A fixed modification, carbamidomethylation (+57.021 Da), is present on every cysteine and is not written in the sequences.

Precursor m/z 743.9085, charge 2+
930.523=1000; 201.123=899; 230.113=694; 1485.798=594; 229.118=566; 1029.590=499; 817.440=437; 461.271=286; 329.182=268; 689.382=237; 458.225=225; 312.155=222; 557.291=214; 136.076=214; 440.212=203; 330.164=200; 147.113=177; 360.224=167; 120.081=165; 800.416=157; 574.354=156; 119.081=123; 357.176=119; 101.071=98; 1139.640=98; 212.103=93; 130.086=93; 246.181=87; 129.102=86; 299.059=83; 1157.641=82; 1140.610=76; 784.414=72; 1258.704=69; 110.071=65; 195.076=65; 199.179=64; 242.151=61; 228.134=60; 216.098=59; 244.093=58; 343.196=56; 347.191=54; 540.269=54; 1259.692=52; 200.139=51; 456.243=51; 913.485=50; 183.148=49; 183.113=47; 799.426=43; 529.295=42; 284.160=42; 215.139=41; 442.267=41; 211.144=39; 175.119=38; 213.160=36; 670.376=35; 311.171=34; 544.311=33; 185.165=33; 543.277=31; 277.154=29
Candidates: {"DITQVIQDITNVK": "almost certain"}
Modified residues: none
Molecular formula: C64H111N17O23
Precursor mass error: -1.0 ppm
Cleavages seen: 11 of 12
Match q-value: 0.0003
Source protein: Filensin (bfsp1, A0A8N7UVS8)
Protein's organism: Danio rerio
Order not shown by the fragments: D1-I2
Explained peaks:
930.523=1000 "y8"; 201.123=899 "a2"; 230.113=694 "int(TQ)"; 1485.798=594 "unassigned"; 229.118=566 "b2"; 1029.590=499 "y9"; 817.440=437 "y7"; 461.271=286 "y4"; 329.182=268 "int(TQV)"; 689.382=237 "y6"; 458.225=225 "b4"; 312.155=222 "b3-H2O"; 557.291=214 "b5"; 136.076=214 "unassigned"; 440.212=203 "b4-H2O"; 330.164=200 "b3"; 147.113=177 "y1"; 360.224=167 "y3"; 120.081=165 "unassigned"; 800.416=157 "y7-NH3"; 574.354=156 "y5"; 119.081=123 "unassigned"; 357.176=119 "int(IQD)"; 101.071=98 "Imm-Q"; 1139.640=98 "y10-H2O"; 212.103=93 "int(TQ-H2O)"; 130.086=93 "y1-NH3"; 246.181=87 "y2"; 129.102=86 "y1-H2O"; 299.059=83 "unassigned"; 1157.641=82 "y10"; 1140.610=76 "unassigned"; 784.414=72 "unassigned"; 1258.704=69 "y11"; 110.071=65 "unassigned"; 195.076=65 "unassigned"; 199.179=64 "unassigned"; 242.151=61 "int(IQ)"; 228.134=60 "int(QV)"; 216.098=59 "int(TN)"; 244.093=58 "int(QD)"; 343.196=56 "y3-NH3"; 347.191=54 "unassigned"; 540.269=54 "b5-NH3"; 1259.692=52 "unassigned"; 200.139=51 "int(QV-CO)"; 456.243=51 "int(VIQD)"; 913.485=50 "unassigned"; 183.148=49 "unassigned"; 183.113=47 "unassigned"; 799.426=43 "y7-H2O"; 529.295=42 "a5"; 284.160=42 "unassigned"; 215.139=41 "int(IT)"; 442.267=41 "int(ITQV)"; 211.144=39 "unassigned"; 175.119=38 "unassigned"; 213.160=36 "int(VI)"; 670.376=35 "b6"; 311.171=34 "int(TQV-H2O)"; 544.311=33 "unassigned"; 185.165=33 "int(VI-CO)"; 543.277=31 "unassigned"; 277.154=29 "unassigned"

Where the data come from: The sample comes from Danio rerio. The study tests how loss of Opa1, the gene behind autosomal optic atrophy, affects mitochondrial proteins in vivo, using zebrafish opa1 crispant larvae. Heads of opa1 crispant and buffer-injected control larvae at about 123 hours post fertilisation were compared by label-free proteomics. The sample: material: larval heads. Peptides were produced with trypsin as the protease. Acquisition was done on Q Exactive. Peaks come from MaxQuant's processed lists, in which most multiply charged fragments are given as 1+.